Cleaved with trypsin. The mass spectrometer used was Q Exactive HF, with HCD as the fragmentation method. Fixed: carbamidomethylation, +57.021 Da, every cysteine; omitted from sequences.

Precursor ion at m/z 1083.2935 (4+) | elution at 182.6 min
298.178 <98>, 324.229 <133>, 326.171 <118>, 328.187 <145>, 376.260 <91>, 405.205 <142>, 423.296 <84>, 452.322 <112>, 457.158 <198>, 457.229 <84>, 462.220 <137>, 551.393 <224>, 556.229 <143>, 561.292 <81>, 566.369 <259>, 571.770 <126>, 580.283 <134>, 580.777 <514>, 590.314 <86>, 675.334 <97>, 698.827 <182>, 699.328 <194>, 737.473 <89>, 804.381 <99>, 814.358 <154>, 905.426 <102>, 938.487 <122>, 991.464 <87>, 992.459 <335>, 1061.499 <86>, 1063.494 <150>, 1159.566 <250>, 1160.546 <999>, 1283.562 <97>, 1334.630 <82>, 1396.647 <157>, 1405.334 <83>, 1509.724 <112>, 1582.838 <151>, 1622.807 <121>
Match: ILDDLSPHDQFDLISFSSEATTWKPLLVPASTENVN[Deamidated]EAK at M+1
Est. probability: 90%
PTMs: deamidation on N36 | Share of listed intensity explained: 61% | Backbone bonds with an ion: 13 of 38 | Organism: Bos taurus | Order not fixed by the main ion series: I1-D4, L5-D12, S15-K24, P25-V28, N36-K39
Marked peaks: y11 1160.546, y11(2+) 580.777, y9 992.459, b12(2+) 13C 699.328, b12(2+) 698.827, b12 1396.647, y15 1582.838, y10 1063.494, y4 462.220, int. PLL 324.229, y11-H2O(2+) 571.770, b14 1622.807, int. KPLL 452.322, b13 1509.724, y8 905.426, y7 804.381, int. LSP 298.178, y6 675.334, int. PLLV 423.296, b4 457.229, y5 561.292